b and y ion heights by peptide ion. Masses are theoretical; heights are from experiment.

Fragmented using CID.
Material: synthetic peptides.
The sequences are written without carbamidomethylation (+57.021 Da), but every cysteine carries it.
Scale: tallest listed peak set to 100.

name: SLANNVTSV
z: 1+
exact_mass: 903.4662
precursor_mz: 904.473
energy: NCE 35
mzs: [272.160, 306.166, 386.203, 405.234, 500.246, 519.277, 599.315, 633.320, 700.362, 704.357, 787.394, 817.441]
intensities: [2, 1, 4, 2, 18, 18, 100, 26, 54, 97, 74, 4]
annotation: ["b3", "y3", "b4", "y4", "b5", "y5", "b6", "y6", "b7", "y7", "b8", "y8"]

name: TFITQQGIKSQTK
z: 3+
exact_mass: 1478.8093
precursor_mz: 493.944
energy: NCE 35
mzs: [147.113, 232.129, 248.160, 249.123, 296.177, 352.719, 362.207, 376.219, 381.229, 445.259, 463.251, 463.255, 509.288, 509.290, 559.812, 591.314, 591.346, 616.354, 616.835, 689.888, 704.430, 719.372, 761.452, 776.394, 889.478, 889.510]
intensities: [1, 1, 1, 12, 1, 1, 2, 1, 1, 1, 1, 1, 2, 2, 13, 1, 1, 100, 100, 3, 1, 1, 1, 1, 1, 1]
annotation: ["y1", "y4^2", "y2", "b2", "y5^2", "y6^2", "b3", "y3", "y7^2", "y8^2", "y4", "b4", "y9^2", "b9^2", "y10^2", "b5", "y5", "y11^2", "b11^2", "y12^2", "y6", "b6", "y7", "b7", "b8", "y8"]

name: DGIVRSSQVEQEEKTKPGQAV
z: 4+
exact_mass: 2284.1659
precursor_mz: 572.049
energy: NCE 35
mzs: [173.056, 189.123, 271.158, 286.140, 300.179, 314.674, 319.850, 358.190, 362.865, 374.203, 385.208, 414.751, 422.220, 448.565, 471.256, 471.754, 479.272, 481.588, 524.274, 529.265, 536.275, 541.309, 553.285, 582.295, 599.351, 600.304, 605.646, 607.822, 637.997, 667.352, 672.344, 699.691, 700.399, 705.046, 715.373, 721.878, 723.370, 724.054, 729.347, 785.907, 793.394, 828.494, 829.423, 843.432, 907.966, 942.500, 956.492, 957.536, 1000.524, 1071.543, 1084.551, 1199.601, 1343.680]
intensities: [2, 1, 2, 33, 1, 1, 1, 3, 1, 1, 5, 3, 7, 3, 4, 6, 6, 7, 9, 57, 5, 5, 9, 2, 5, 3, 3, 11, 2, 10, 55, 8, 6, 28, 5, 100, 37, 24, 3, 28, 1, 1, 3, 6, 1, 2, 1, 1, 1, 1, 1, 1, 1]
annotation: ["b2", "y2", "b5^2", "b3", "y6^2", "b6^2", "y9^3", "b7^2", "y10^3", "y4", "b4", "y8^2", "b8^2", "y12^3", "y5", "b9^2", "y9^2", "y13^3", "y14^3", "b14^3", "b10^2", "b5", "y15^3", "y16^3", "y6", "b11^2", "b16^3", "y11^2", "b17^3", "y18^3", "y12^2", "b19^3", "y7", "y19^3", "b7", "y13^2", "b20^3", "y20^3", "b13^2", "y14^2", "b14^2", "y8", "y15^2", "b8", "b16^2", "b9", "b17^2", "y9", "y18^2", "b10", "b20^2", "b11", "y12"]

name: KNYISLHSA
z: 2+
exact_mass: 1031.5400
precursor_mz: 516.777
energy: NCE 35
mzs: [177.087, 214.119, 243.145, 257.635, 260.150, 314.146, 314.177, 360.208, 406.208, 427.230, 428.737, 452.730, 472.253, 519.293, 606.325, 627.346, 719.409, 790.409, 856.468, 904.452, 943.500]
intensities: [9, 1, 7, 1, 1, 27, 27, 1, 10, 7, 98, 2, 73, 1, 5, 17, 39, 32, 27, 100, 1]
annotation: ["y2", "y4^2", "b2", "y5^2", "b4^2", "y3", "y6^2", "b6^2", "b3", "y4", "b7^2", "y8^2", "b8^2", "b4", "b5", "y6", "b6", "y7", "b7", "y8", "b8"]

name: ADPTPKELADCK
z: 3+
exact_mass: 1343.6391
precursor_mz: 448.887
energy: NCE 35
mzs: [147.113, 187.071, 211.589, 247.107, 303.649, 307.143, 368.171, 370.185, 385.172, 422.170, 426.727, 432.218, 462.245, 480.745, 482.225, 493.208, 519.759, 531.268, 579.795, 606.292, 610.320, 637.308, 735.334, 739.362, 852.446, 923.483, 960.482]
intensities: [1, 16, 1, 1, 1, 3, 1, 1, 2, 4, 3, 1, 1, 2, 1, 11, 1, 1, 100, 1, 1, 1, 1, 1, 2, 1, 1]
annotation: ["y1", "b2", "y3^2", "y4^2", "y5^2", "y2", "y6^2", "b7^2", "b4", "y3", "b8^2", "y7^2", "b9^2", "y8^2", "b5", "y4", "b10^2", "y9^2", "y10^2", "y5", "b6", "y11^2", "y6", "b7", "b8", "b9", "y8"]

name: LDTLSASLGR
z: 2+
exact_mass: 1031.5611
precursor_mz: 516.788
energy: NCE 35
mzs: [175.119, 229.118, 232.140, 252.150, 295.666, 330.166, 345.224, 352.208, 402.732, 432.257, 443.250, 460.246, 503.294, 530.282, 590.326, 601.319, 688.351, 703.410, 801.435, 804.457, 858.457, 919.484]
intensities: [2, 14, 12, 1, 1, 19, 13, 1, 15, 35, 21, 1, 36, 9, 100, 17, 5, 19, 7, 43, 3, 4]
annotation: ["y1", "b2", "y2", "y5^2", "y6^2", "b3", "y3", "y7^2", "y8^2", "y4", "b4", "y9^2", "y5", "b5", "y6", "b6", "b7", "y7", "b8", "y8", "b9", "y9"]

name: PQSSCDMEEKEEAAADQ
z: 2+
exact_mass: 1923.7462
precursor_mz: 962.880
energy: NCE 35
mzs: [313.151, 333.140, 400.183, 404.178, 431.201, 475.215, 560.213, 560.244, 596.734, 604.257, 661.255, 675.240, 683.277, 725.777, 733.300, 761.295, 763.293, 796.814, 806.281, 832.332, 850.325, 861.395, 889.846, 914.354, 935.323, 990.437, 1064.366, 1119.480, 1192.461, 1250.521, 1321.504, 1365.547, 1450.546, 1521.583, 1525.578, 1592.620, 1612.610, 1663.657, 1699.642, 1778.684, 1827.701]
intensities: [2, 2, 2, 3, 1, 3, 2, 2, 1, 2, 1, 12, 1, 4, 2, 7, 1, 12, 6, 16, 1, 8, 100, 1, 12, 7, 13, 5, 7, 10, 5, 2, 11, 11, 2, 8, 2, 3, 7, 1, 1]
annotation: ["b3", "y3", "b4", "y4", "y8^2", "y5", "b5", "y10^2", "b10^2", "y6", "b11^2", "b6", "y12^2", "b12^2", "y7", "b13^2", "y13^2", "b14^2", "b7", "b15^2", "y15^2", "y8", "b16^2", "y16^2", "b8", "y9", "b9", "y10", "b10", "y11", "b11", "y12", "b12", "b13", "y13", "b14", "y14", "b15", "y15", "b16", "y16"]

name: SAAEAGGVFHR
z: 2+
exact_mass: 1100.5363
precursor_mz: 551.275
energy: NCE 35
mzs: [159.076, 175.119, 230.114, 308.172, 312.178, 336.682, 359.156, 372.201, 430.193, 436.722, 459.246, 464.220, 472.241, 487.215, 507.759, 544.236, 558.315, 615.336, 643.305, 672.358, 743.395, 790.373, 872.437, 927.432, 943.474, 1014.512]
intensities: [2, 6, 9, 1, 11, 2, 10, 12, 10, 16, 35, 3, 70, 7, 11, 2, 7, 30, 7, 100, 74, 3, 18, 13, 10, 1]
annotation: ["b2", "y1", "b3", "y5^2", "y2", "y6^2", "b4", "y7^2", "b5", "y8^2", "y3", "b10^2", "y9^2", "b6", "y10^2", "b7", "y4", "y5", "b8", "y6", "y7", "b9", "y8", "b10", "y9", "y10"]